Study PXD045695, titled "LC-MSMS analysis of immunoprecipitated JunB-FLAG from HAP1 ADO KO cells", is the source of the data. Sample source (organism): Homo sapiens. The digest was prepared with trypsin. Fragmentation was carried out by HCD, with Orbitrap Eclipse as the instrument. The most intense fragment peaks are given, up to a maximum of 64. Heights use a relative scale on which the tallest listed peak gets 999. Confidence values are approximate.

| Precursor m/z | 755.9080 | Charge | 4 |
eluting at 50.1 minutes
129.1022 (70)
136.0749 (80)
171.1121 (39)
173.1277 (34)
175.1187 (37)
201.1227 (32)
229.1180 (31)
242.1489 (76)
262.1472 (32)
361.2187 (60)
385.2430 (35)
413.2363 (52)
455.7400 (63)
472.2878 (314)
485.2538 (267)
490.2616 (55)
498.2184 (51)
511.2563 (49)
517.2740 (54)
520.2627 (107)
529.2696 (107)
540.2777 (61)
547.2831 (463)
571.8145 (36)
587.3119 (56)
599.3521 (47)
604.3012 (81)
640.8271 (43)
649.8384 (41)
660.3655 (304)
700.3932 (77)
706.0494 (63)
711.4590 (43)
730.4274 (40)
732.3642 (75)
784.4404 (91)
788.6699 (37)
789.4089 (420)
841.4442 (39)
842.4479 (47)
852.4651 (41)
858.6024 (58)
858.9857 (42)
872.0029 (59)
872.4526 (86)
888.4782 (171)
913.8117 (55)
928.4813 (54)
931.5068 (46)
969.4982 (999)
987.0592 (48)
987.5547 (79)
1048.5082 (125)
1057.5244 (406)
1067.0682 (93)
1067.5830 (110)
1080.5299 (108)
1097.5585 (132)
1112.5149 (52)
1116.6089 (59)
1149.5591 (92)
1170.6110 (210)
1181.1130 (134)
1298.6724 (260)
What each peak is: {"y(1)": 175.1187, "y(3)": 361.2187, "y(4)": 490.2616, "y(5)": 547.2831, "y(6)": 660.3655, "y(7)": 789.4089, "y(8)": 888.4782, "y(9)": 1048.5082, "y(10)": 1149.5591, "b(2)": 171.1121, "b(4)": 413.2363, "b(16)++": 872.0029, "b(18)++": 987.0592, "b(19)++": 1067.0682, "b(20)++": 1116.6089, "b(21)++": 1181.1130, "y(5)-H2O": 529.2696, "a(4)": 385.2430, "b(18)++ 13C": 987.5547}
Leading candidate: LGLELGKVVTKKFSNQETC[Carbamidomethyl]VEIGESVR
Match confidence: 90%
Mods: carbamidomethylation on C19; Chemical formula: C131H222N36O43S; Monoisotopic mass: 3019.6012 Da; Precursor mass error: +0.6 ppm; Protein: Ribose-phosphate pyrophosphokinase 1 (PRPS1, P60891); Neutral mass: 3019.603 Da; Order not shown by the fragments: L1-G2, L3-E4, L5-Q16, S25-V26
Likely co-fragmented peptide: VRLTEGQGSEIQPGDLDPLSR [z=3] - y(4) 472.2878, y(5) 587.3119, b(5) 599.3521, y(6) 700.3932, b(9) 928.4813, y(9) 969.4982, b(10) 1057.5244, y(10) 1097.5585, b(11) 1170.6110, b(12) 1298.6724